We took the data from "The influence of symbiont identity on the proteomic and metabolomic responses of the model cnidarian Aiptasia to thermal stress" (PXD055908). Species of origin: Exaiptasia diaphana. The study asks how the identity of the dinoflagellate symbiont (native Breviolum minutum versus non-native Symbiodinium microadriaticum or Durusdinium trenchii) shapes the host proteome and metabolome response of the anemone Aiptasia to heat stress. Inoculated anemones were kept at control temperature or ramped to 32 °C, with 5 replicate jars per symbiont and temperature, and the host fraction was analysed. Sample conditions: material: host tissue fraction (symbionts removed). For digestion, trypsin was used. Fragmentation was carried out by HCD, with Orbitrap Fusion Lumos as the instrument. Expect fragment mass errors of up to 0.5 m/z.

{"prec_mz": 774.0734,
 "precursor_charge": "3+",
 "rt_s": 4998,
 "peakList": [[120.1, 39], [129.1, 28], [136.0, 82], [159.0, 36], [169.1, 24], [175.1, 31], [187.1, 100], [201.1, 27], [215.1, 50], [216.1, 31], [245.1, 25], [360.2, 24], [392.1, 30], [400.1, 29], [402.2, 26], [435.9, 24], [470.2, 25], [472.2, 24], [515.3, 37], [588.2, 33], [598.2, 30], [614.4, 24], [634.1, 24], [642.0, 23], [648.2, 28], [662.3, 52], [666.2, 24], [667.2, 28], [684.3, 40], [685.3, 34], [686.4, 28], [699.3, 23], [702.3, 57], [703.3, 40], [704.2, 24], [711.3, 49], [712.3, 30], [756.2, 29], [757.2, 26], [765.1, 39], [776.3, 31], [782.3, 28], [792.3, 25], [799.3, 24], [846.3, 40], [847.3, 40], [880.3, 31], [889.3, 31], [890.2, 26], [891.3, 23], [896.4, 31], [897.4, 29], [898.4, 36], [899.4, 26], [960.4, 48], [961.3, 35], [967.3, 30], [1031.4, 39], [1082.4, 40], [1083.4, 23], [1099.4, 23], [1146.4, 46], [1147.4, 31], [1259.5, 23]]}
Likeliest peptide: TISQSANPVYLDANALM(+15.99)LNLR
Reliability: 99%
Modifications: oxidation on M17 | Chemical formula: C100H166N28O33S | Monoisotopic mass: 2319.1893 Da | Precursor mass error: +3.9 ppm | Intensity explained: 42% | Backbone bonds with an ion: 14 of 20 | Protein's organism: Exaiptasia diaphana
Fragment matches: 136.0 Imm-Y, 175.1 y1, 187.1 a2, 215.1 b2, 400.1 b8(2+), 402.2 y3, 515.3 y4, 588.2 b6, 662.3 y5, 702.3 b7, 782.3 b8-NH3, 799.3 b8, 846.3 y7, 880.3 b9-H2O, 898.4 b9, 899.4 b9 13C, 960.4 y8, 961.3 y8 13C, 1031.4 y9, 1146.4 y10, 1147.4 y10 13C, 1259.5 y11